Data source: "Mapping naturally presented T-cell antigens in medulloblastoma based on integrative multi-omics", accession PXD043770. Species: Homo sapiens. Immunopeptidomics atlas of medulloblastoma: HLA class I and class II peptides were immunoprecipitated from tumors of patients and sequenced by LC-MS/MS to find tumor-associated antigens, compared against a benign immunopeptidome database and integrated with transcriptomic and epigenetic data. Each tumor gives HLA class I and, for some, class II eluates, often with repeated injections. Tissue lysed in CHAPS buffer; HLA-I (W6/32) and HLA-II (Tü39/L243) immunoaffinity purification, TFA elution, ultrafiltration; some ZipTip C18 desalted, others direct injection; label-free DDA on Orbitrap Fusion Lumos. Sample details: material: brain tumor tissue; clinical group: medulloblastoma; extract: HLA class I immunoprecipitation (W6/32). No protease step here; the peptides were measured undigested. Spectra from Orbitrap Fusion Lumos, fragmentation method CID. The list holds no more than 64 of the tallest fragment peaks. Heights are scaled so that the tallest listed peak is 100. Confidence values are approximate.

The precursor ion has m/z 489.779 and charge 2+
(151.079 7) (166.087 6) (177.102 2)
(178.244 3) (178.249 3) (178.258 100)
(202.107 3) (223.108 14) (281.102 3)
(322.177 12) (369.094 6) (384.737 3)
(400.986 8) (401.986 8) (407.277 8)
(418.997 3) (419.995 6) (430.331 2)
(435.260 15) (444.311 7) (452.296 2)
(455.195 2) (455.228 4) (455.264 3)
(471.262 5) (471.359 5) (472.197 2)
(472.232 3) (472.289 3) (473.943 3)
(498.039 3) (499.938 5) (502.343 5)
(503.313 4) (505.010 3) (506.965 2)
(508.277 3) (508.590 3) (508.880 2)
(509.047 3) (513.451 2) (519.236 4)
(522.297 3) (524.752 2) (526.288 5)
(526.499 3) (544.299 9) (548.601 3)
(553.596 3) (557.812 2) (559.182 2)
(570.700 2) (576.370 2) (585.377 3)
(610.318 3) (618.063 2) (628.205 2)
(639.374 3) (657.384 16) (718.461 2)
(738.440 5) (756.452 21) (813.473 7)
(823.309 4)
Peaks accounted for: 166.09 = y1 +F, 223.11 = y2 +G, 322.18 = y3 +V, 435.26 = y4 +L, 544.30 = b5, 657.38 = b6 +L, 756.45 = b7 +V, 813.47 = b8 +G, 526.29 = b5-H2O, 639.37 = b6-H2O, 738.44 = b7-H2O
Candidates:
1. ETISLLVGF, probability 0.99
Modified residues: none
Elemental formula: C46H75N9O14
Cleavages seen: 4 of 8
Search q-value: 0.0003
Protein match: Dystrophia myotonica WD repeat-containing protein (DMWD, Q09019)
Location: 178-186
Observed mass: 977.543 Da
Order not shown by the fragments: E1-L5